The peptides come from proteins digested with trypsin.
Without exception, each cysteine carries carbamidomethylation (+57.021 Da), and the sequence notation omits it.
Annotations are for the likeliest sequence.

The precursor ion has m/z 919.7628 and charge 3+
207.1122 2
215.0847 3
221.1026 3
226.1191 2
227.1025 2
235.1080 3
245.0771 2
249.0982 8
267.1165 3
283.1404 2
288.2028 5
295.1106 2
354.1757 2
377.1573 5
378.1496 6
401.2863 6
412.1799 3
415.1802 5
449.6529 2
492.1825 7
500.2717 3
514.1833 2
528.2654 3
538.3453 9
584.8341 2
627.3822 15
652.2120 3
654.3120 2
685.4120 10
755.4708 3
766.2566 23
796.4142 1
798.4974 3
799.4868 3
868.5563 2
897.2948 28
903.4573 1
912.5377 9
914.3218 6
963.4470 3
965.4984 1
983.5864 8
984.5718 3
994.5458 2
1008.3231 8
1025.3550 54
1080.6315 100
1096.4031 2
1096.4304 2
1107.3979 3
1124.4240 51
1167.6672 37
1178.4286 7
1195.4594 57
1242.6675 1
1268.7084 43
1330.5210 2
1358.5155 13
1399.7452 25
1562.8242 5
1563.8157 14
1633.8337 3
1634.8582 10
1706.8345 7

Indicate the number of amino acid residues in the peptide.
23 residues.

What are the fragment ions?
288.2028  y2
401.2863  y3
538.3453  y4
685.4120  y5
798.4974  y6
912.5377  y7
983.5864  y8
1080.6315  y9
1167.6672  y10
1268.7084  y11
1399.7452  y12
1562.8242  y13
1633.8337  y14
249.0982  b2
377.1573  b3
492.1825  b4
652.2120  b5
766.2566  b6
897.2948  b7
1025.3550  b8
1124.4240  b9
1195.4594  b10
1358.5155  b11
1008.3231  b8-NH3
1107.3979  b9-NH3
1178.4286  b10-NH3
221.1026  a2
1096.4304  a9
1330.5210  a11
207.1122  int. AY-CO
235.1080  int. AY
267.1165  int. YM-CO
283.1404  int. PAN
295.1106  int. YM

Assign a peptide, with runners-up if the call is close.
  [Gln->pyro-Glu]-QHQDCNMQVAYMTSPANLFHILR, probability 99%

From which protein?
Transketolase-like pyrimidine-binding domain-containing protein (SMACR_04160, A0A8S8ZP83), residues 253 to 275.

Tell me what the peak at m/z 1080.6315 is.
The peak at m/z 1080.6315 comes from y9, that is, the last 9 residues (PANLFHILR), charge 1+.

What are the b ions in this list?
b2, b3, b4, b5, b6, b7, b8, b9, b10 and b11.